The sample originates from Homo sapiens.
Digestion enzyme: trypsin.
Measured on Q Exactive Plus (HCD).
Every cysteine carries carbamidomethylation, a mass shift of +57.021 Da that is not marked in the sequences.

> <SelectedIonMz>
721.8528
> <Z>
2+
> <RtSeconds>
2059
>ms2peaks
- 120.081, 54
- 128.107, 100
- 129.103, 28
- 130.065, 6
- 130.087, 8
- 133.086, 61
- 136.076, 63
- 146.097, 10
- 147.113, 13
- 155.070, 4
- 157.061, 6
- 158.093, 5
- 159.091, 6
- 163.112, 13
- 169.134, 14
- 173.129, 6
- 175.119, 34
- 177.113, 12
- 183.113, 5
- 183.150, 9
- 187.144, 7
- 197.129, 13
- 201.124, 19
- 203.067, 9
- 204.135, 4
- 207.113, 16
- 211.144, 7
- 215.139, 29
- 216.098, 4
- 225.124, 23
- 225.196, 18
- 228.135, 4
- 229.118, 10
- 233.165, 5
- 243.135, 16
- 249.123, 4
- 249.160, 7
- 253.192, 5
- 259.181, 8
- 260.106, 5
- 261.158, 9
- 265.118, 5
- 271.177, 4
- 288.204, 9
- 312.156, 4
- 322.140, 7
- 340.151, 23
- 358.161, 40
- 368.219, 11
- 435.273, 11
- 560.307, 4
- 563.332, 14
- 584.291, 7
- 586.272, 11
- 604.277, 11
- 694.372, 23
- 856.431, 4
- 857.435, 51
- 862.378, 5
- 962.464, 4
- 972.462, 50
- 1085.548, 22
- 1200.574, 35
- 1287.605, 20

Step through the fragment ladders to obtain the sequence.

In neutral form, the 2+ precursor at m/z 721.8528 has a mass of 1441.691 Da.

y ladder as read from the C-terminus, with water plus a proton (19.018) as the base:
y1 175.119: +156.101 = R
y2 288.204: +113.085 = L/I
y3 435.273: +147.069 = F
y4 563.332: +128.059 = Q
y5 694.372: +131.040 = M
y6 857.435: +163.063 = Y
y7 972.462: +115.027 = D
y8 1085.548: +113.086 = L/I
y9 1200.574: +115.026 = D
y10 1287.605: +87.031 = S
The whole peptide (MH+) lies 155.09 above the last y ion, matching L/I with the terminal +42.01

b-ion ladder, read starting at the N-terminus, from a single proton (1.007):
b2 243.135: +242.128 = possibly E + L/I, or K + N
b3 358.161: +115.026 = D
b5 586.272: +228.111 = possibly D + L/I, or E + V, or M + P

Matched to [Acetyl]-LSDLDYMQFIR, 1441.691 Da calc. Telling L from I takes more than these masses.

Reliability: 0.85
Assigned peaks:
- 128.107: a1
- 136.076: Imm-Y
- 120.081: Imm-F
- 857.435: y6
- 972.462: y7
- 358.161: b3
- 1200.574: y9
- 175.119: y1
- 215.139: a2
- 340.151: b3-H2O
- 225.124: b2-H2O
- 694.372: y5
- 1085.548: y8
- 1287.605: y10
- 201.124: internal DL-CO
- 243.135: b2
- 563.332: y4
- 586.272: b5
- 435.273: y3
- 229.118: internal DL
- 261.158: internal FI
- 203.067: internal SD
- 288.204: y2
- 158.093: y1-NH3
- 233.165: internal FI-CO
- 260.106: internal MQ
- 271.177: y2-NH3